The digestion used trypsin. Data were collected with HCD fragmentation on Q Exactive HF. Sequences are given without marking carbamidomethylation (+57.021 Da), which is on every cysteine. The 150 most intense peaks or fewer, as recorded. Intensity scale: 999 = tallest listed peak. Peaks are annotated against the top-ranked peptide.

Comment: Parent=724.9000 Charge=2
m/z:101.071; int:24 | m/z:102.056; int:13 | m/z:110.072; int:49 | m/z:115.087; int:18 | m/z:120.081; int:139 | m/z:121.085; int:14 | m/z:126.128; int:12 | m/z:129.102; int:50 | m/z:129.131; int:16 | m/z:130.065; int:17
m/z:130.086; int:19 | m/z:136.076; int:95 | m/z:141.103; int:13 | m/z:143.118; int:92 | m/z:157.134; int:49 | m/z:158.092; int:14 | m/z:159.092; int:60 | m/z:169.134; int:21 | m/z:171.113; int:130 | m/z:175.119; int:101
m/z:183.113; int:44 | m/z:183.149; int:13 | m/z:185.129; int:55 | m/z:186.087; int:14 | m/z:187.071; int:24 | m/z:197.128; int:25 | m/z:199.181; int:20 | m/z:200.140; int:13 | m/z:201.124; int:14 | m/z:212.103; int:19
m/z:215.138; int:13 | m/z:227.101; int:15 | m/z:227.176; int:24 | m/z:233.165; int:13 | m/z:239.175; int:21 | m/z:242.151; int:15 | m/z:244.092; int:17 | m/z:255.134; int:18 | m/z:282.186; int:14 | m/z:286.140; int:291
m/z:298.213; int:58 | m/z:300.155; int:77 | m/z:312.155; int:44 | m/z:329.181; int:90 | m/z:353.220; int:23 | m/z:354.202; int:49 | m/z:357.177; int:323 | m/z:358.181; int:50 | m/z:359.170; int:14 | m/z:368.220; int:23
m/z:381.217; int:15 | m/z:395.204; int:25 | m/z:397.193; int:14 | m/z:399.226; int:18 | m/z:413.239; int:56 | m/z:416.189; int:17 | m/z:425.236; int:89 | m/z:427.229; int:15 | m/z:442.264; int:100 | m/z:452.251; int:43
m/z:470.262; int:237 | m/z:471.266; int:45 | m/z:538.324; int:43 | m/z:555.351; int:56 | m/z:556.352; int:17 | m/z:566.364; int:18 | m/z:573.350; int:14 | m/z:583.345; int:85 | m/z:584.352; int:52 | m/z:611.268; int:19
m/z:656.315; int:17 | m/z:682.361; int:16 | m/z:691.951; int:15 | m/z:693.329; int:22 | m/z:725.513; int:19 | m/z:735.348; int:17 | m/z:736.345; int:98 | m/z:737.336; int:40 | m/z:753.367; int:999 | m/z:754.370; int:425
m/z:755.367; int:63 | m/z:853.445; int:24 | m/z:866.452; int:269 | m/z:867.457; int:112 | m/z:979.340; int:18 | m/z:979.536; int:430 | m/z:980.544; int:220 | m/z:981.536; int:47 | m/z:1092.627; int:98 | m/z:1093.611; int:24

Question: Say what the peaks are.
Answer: 120.081 [immonium F] | 121.085 [immonium F 13C] | 136.076 [immonium Y] | 143.118 [a2+] | 157.134 [int(AI-CO)] | 158.092 [y1-NH3+] | 171.113 [b2+] | 175.119 [y1+] | 185.129 [int(AI)] | 187.071 [int(DA)] | 199.181 [int(IL-CO)] | 212.103 [int(PGG)] | 227.176 [int(IL)] | 286.140 [b3+] | 298.213 [int(AIL)] | 300.155 [int(LDA)] | 329.181 [a4+] | 357.177 [b4+] | 358.181 [b4+ 13C] | 359.170 [int(PGGF)] | 395.204 [y3+] | 413.239 [int(LDAI)] | 442.264 [a5+] | 452.251 [b5-H2O+] | 470.262 [b5+] | 471.266 [b5+ 13C] | 555.351 [a6+] | 556.352 [a6+ 13C] | 583.345 [b6+] | 584.352 [b6+ 13C] | 656.315 [y6+] | 736.345 [y7-NH3+] | 753.367 [y7+] | 754.370 [y7+ 13C] | 755.367 [y7+ 13C2] | 866.452 [y8+] | 867.457 [y8+ 13C] | 979.536 [y9+] | 980.544 [y9+ 13C] | 1092.627 [y10+] | 1093.611 [b12-H2O+]

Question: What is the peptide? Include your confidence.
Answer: GLDAILIPGGFGYR
Assignment confidence: firm
Close rivals: n/a